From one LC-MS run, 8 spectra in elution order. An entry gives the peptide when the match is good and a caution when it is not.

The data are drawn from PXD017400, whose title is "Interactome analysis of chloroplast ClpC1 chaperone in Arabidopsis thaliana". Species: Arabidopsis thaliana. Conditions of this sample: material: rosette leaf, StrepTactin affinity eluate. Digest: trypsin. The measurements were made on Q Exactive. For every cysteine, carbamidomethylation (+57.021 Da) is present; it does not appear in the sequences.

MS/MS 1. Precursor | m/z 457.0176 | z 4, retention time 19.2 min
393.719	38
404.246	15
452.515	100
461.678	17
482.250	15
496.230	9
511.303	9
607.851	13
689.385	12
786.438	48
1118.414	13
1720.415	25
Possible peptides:
* QLKELGEKIPGEVKEK (prob. 0.60)
Interpreted peaks:
prec-H2O^4+: 452.515
y7: 786.438
y7^2+: 393.719
y3: 404.246
y6: 689.385
b9-H2O^2+: 511.303

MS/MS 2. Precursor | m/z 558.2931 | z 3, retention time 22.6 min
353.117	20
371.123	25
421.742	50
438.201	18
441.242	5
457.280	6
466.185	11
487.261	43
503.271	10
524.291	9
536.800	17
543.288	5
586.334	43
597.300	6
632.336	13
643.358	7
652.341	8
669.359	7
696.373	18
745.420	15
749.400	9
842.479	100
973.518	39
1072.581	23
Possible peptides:
* EGDSLVVMPNKEQVK (prob. 0.90)
Interpreted peaks:
y7: 842.479
y7^2+: 421.742
y10^2+: 586.334
y8^2+: 487.261
y8: 973.518
b4-H2O: 371.123
y9: 1072.581
int. PNKEQV: 696.373
y9^2+: 536.800
y6: 745.420
int. PNKEQ: 597.300

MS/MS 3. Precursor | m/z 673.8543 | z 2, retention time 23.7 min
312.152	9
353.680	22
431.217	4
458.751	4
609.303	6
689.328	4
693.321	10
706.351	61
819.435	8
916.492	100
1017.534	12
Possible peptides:
* LSETPLPPSSYR (prob. 0.90)
Interpreted peaks:
y8: 916.492
y6: 706.351
y6^2+: 353.680
y9: 1017.534
b3-H2O: 312.152
y7: 819.435
y5: 609.303
y6-NH3: 689.328
b4: 431.217
y8^2+: 458.751

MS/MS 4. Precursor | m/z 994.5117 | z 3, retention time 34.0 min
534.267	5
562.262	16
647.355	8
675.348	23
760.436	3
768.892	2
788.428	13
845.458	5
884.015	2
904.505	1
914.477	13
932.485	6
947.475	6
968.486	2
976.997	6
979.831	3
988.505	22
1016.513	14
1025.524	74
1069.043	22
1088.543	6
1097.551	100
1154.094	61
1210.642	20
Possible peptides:
* VDLSM(+15.99)LGTCKKVTVSKDDTVILDGAGDK (prob. 0.60)
Interpreted peaks:
b20^2+: 1097.551
b21^2+: 1154.094
b6: 675.348
prec-H2O^3+: 988.505
b22^2+: 1210.642
b5: 562.262
y8: 788.428
b20-H2O^2+: 1088.543
a5: 534.267

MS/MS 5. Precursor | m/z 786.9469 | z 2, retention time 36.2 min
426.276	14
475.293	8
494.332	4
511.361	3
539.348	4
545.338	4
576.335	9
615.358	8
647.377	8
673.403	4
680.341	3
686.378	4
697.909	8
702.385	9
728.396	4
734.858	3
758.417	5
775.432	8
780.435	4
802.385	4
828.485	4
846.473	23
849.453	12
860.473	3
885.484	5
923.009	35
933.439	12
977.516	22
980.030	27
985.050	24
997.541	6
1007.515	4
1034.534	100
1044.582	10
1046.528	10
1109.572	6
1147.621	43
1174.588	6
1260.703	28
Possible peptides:
* ALQLLGMAQATGLSAK (prob. 0.99)
Interpreted peaks:
y11: 1034.534
y12: 1147.621
y13: 1260.703
y9: 846.473
y10: 977.516
b4: 426.276
y6: 576.335
y8: 775.432
y7: 647.377
y5: 475.293
b10: 997.541
y8-NH3: 758.417
b8-H2O: 780.435
b5: 539.348
y14-NH3^2+: 686.378
a5: 511.361

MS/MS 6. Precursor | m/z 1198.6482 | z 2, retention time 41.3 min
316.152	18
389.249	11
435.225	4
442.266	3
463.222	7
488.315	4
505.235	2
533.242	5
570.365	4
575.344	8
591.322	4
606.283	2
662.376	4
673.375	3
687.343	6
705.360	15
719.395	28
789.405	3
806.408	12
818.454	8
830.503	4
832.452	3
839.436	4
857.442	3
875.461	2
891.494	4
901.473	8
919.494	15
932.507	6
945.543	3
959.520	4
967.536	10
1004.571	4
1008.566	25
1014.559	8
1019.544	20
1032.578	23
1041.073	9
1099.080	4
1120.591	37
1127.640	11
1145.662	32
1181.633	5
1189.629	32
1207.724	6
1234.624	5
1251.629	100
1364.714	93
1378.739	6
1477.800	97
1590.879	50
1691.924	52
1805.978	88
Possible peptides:
* TVDFKNTLLIMTSNVGSSVIEK (prob. 0.99)
Interpreted peaks:
y12: 1251.629
y14: 1477.800
y13: 1364.714
y17: 1805.978
y16: 1691.924
y15: 1590.879
y11: 1120.591
prec-H2O^2+: 1189.629
b10: 1145.662
y7: 719.395
b9: 1032.578
y10: 1019.544
b3: 316.152
b6: 705.360
b8: 919.494
b7: 806.408
b10-H2O: 1127.640
y18^2+: 967.536
y19^2+: 1041.073
b8-H2O: 901.473
y5: 575.344
b9-H2O: 1014.559
b4: 463.222
b6-H2O: 687.343
y9: 932.507
a4: 435.225
y6: 662.376
y4: 488.315
a8: 891.494
b5: 591.322
int. NTLL: 442.266

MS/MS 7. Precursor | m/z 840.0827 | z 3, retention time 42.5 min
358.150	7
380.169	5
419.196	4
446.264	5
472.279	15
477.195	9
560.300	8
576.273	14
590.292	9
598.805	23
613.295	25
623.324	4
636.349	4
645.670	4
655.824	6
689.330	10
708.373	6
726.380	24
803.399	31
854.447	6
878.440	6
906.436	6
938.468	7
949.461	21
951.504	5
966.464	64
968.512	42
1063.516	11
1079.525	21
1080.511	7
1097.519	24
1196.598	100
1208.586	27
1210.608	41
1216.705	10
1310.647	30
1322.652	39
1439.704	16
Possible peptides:
* LPSEYVNYLENPMEIIHEAEK (prob. 0.90)
Interpreted peaks:
y10: 1196.598
b8: 966.464
y8: 968.512
b11: 1322.652
b7: 803.399
y11: 1310.647
b10: 1208.586
y5: 613.295
y6: 726.380
y10^2+: 598.805
b9: 1079.525
y12: 1439.704
int. PSEYV: 576.273
b5: 590.292
a8: 938.468
y11^2+: 655.824
y15-H2O^2+: 906.436
y6-H2O: 708.373

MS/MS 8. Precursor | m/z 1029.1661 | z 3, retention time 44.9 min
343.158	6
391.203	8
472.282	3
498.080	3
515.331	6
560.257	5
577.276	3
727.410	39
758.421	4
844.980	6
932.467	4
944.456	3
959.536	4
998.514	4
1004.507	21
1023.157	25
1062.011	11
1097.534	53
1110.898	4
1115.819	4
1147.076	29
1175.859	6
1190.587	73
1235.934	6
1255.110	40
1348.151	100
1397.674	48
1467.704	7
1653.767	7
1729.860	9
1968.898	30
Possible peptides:
* QYVWESVADSSSYLIREETDPDNILR (prob. 0.90)
Interpreted peaks:
y23^2+: 1348.151
y21^2+: 1190.587
y19^2+: 1097.534
y24^2+: 1397.674
y22^2+: 1255.110
y6: 727.410
y20^2+: 1147.076
prec-H2O^3+: 1023.157
y17^2+: 1004.507
y18^2+: 1062.011
y14-NH3: 1729.860
b3: 391.203
y4: 515.331
b4-NH3: 560.257
b4: 577.276